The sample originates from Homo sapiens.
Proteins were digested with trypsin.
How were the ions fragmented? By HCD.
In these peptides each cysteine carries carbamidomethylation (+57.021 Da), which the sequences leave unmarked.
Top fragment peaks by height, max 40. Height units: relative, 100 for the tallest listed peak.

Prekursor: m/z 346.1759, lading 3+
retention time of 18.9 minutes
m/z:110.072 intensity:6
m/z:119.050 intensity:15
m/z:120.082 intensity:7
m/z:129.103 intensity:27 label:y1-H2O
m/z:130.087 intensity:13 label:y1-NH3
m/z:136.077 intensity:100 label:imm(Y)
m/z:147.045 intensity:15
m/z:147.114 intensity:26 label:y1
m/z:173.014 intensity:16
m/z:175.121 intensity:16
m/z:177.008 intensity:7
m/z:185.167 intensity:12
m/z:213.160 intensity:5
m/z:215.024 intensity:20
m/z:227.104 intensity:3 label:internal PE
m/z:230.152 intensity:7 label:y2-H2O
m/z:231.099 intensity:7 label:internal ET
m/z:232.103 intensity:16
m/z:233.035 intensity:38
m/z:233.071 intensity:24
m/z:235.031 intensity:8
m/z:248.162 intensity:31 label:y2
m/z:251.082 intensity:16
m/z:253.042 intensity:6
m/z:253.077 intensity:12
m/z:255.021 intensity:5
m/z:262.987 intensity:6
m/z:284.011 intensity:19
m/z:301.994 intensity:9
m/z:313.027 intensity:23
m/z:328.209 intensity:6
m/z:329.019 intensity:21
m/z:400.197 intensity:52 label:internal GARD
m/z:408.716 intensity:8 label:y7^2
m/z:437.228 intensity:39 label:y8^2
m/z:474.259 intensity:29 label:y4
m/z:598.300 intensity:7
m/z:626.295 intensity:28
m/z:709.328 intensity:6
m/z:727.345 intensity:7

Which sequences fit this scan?
YGARDPETK (confident, 99%)

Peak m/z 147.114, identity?
m/z 147.114 represents y1, namely the last residue (K), charge 1+.

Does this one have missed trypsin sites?
1; cleavage was missed after R4.

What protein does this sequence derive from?
Glutamate receptor 3 (GRIA3, P42263), residues 480 to 488.